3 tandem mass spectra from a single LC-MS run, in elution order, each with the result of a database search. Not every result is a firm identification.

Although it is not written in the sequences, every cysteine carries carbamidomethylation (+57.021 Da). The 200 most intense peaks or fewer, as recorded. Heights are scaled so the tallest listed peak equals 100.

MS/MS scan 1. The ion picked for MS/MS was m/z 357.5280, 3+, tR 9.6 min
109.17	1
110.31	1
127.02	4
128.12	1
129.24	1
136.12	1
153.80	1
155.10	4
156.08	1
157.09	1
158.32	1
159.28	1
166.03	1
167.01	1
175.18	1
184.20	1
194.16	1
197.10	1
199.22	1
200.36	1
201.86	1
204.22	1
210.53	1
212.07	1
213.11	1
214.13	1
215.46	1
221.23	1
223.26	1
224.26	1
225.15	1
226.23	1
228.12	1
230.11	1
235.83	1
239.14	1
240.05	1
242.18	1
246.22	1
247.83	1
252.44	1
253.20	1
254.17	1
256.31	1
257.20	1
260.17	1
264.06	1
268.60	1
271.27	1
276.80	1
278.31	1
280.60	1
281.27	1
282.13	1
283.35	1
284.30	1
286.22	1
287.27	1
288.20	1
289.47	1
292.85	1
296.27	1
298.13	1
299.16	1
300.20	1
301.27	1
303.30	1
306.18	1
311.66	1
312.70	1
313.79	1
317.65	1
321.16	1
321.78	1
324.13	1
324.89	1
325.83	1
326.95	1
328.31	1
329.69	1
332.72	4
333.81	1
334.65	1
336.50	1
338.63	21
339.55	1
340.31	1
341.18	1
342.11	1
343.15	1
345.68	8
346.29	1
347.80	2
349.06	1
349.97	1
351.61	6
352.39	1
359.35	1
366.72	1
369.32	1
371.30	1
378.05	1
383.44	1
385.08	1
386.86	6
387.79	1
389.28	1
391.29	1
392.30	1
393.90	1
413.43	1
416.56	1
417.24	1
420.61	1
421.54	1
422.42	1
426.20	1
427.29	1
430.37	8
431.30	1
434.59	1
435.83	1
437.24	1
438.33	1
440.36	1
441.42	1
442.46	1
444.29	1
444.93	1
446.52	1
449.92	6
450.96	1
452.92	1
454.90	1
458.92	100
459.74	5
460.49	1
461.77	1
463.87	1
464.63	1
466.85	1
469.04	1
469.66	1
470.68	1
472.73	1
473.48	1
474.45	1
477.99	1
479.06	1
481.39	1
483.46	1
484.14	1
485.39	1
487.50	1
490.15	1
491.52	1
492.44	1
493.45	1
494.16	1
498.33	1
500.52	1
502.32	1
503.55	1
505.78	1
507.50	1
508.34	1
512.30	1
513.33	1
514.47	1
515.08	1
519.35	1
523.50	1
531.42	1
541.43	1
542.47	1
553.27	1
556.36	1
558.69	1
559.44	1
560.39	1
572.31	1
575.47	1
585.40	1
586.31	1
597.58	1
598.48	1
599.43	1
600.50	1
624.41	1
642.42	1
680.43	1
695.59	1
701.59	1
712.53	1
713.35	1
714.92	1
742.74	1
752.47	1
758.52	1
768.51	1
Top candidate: GPGSGREAAIR
Probability: 0.90
Stretches of unproven order: G3-S4, G5-R11
Annotation:
386.86  y7++
458.92  y9++
338.63  y10+++
155.10  b2+
449.92  y9-H2O++
127.02  a2+
351.61  precursor-H2O+++

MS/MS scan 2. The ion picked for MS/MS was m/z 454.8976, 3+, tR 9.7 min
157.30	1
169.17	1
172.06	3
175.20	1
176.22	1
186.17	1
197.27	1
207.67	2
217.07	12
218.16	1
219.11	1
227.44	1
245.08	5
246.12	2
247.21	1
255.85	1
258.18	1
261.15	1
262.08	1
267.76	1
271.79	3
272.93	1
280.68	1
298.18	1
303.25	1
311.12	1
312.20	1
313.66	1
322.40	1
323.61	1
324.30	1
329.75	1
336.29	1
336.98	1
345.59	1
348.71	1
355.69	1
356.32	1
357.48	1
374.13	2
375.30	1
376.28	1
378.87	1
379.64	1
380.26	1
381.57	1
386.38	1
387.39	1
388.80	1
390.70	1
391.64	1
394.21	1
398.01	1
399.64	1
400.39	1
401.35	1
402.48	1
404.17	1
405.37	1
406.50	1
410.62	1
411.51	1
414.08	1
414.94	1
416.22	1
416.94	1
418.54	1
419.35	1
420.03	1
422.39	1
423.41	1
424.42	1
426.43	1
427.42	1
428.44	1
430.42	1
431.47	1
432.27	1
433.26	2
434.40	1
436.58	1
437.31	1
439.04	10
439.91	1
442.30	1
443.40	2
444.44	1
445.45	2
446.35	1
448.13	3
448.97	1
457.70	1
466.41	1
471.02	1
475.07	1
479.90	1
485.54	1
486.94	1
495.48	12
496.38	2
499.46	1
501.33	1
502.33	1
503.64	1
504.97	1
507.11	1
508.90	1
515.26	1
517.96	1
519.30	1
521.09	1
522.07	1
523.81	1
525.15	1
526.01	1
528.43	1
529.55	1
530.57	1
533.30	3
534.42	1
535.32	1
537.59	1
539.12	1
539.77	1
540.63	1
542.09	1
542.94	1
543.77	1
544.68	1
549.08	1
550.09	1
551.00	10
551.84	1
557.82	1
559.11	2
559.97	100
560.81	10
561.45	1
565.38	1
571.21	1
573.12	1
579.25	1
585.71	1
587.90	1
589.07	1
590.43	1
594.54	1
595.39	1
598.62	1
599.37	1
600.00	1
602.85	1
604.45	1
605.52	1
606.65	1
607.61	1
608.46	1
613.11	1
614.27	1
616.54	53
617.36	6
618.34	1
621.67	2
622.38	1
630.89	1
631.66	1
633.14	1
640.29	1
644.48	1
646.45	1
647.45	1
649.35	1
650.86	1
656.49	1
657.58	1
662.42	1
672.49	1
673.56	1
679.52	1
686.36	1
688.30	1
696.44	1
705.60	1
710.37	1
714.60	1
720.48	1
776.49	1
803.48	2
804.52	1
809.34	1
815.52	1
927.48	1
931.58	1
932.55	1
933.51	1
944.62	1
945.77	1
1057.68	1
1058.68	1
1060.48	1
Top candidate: MLEGRTDEQKR
Probability: 0.90
Stretches of unproven order: G4-R11
Annotation:
495.48  y8++
559.97  y9++
616.54  y10++
245.08  b2+
551.00  y9-H2O++
217.07  a2+

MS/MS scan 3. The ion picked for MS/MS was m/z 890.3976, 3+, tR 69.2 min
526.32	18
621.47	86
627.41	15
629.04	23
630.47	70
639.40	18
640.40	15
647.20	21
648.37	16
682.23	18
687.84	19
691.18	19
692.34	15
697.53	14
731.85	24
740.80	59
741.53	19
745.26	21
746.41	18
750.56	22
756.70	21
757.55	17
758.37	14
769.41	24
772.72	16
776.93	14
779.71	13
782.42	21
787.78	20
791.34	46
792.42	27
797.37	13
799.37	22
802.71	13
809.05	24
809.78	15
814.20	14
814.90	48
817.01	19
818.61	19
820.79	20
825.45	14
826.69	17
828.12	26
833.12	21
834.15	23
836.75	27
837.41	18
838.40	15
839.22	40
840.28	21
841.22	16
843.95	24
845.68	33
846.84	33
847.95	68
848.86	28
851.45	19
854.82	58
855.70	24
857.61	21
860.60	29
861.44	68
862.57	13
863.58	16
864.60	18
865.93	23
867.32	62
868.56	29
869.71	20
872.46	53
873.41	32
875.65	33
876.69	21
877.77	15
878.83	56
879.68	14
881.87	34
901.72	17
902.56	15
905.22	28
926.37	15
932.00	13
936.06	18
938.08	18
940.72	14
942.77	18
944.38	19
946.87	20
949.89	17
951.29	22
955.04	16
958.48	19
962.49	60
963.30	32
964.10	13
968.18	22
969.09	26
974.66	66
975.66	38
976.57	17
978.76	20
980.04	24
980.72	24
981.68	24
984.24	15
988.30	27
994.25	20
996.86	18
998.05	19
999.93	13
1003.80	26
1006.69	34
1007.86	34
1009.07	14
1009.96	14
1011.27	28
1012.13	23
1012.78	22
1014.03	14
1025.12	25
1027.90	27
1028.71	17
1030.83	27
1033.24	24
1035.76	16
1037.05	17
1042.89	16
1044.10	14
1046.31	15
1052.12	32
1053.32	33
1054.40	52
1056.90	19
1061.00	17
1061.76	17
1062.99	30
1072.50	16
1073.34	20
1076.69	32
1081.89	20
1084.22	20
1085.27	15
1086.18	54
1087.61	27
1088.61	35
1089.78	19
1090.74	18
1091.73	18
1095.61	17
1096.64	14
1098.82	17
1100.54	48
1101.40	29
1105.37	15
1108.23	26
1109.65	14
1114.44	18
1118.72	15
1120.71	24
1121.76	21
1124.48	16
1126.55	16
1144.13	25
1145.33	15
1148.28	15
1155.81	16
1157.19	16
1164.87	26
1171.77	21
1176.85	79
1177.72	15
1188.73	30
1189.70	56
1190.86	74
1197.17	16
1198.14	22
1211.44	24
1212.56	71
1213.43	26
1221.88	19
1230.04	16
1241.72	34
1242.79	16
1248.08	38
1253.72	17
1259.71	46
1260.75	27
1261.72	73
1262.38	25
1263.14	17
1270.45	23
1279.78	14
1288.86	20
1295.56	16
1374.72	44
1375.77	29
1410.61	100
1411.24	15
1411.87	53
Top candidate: LDMFM[Oxidation]NVIDSLDPEATDVEDIDR
Probability: 0.50
Competing matches: LDM[Oxidation]FMNVIDSLDPEATDVEDIDR (prob. 0.40)
Annotation for the first candidate:
647.20  y5+
861.44  y7+
962.49  y8+
1259.71  y11+
630.47  y11++
1374.72  y12+
845.68  y15++
1155.81  y20++
867.32  b7+
1095.61  b9+
1295.56  b11+
1410.61  b12+
854.82  b15++
1076.69  b19++
1190.86  b21++
1248.08  b22++
862.57  y7+ iso1
963.30  y8+ iso1
1096.64  b9+ iso1
1260.75  y11+ iso1
1375.77  y12+ iso1

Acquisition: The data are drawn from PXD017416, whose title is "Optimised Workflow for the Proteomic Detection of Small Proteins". In terms of species, the sample is from Bacillus subtilis subsp. subtilis str. 168. Sample details: strain: 168 trp+; material: cells (intracellular proteins); extract: Arg-C digest; method: LTQ Orbitrap Elite, CID. Ion dissociation was performed by CID. Expect fragment mass errors of up to 0.5 m/z.